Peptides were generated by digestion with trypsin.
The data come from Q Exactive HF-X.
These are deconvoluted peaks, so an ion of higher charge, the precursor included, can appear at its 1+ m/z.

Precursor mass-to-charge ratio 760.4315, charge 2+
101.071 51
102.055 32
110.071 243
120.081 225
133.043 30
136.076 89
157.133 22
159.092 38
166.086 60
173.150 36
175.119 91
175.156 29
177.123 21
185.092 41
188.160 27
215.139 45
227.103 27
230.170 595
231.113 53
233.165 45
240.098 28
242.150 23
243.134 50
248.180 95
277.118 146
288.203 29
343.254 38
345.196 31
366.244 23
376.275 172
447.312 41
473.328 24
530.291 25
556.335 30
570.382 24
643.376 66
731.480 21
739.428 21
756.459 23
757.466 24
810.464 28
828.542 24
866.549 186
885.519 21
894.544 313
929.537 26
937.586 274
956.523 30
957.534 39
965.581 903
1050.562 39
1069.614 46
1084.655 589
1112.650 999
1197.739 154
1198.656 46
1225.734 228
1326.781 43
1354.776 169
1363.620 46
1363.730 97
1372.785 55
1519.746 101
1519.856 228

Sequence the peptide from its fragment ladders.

Precursor m/z = 760.4315, charge = 2+, neutral mass = 1518.848 Da.

Series: b; read from: N-terminus; start: a proton (1.007):
b? 731.480: +730.473 = a stretch of undetermined residues
b? 894.544: +163.064 = Y
b? 965.581: +71.037 = A
b? 1112.650: +147.069 = F
b? 1225.734: +113.084 = L/I
b? 1354.776: +129.042 = E
From the last b ion up to MH+ less water: 147.07 = F

These singly charged ions give only part of the sequence: [730.473]YAFLEF. L = Leu or Ile.

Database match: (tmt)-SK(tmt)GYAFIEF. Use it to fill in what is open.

- (tmt)-SK(tmt)G: calculated 730.474, observed 730.473
Its calculated mass is 1518.849 Da, and the precursor gives 1518.848.

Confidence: 0.99
Peak labels: 1112.650 b6 | 965.581 b5 | 230.170 intact tag | 1084.655 a6 | 894.544 b4 | 937.586 a5 | 1519.856 precursor | 1225.734 b7 | 120.081 imm(F) | 866.549 a4 | 1354.776 b8 | 1197.739 a7 | 277.118 y2-H2O | 136.076 imm(Y) | 166.086 y1 | 243.134 int(IE) | 215.139 int(IE-CO) | 1326.781 a8 | 102.055 imm(E) | 731.480 b3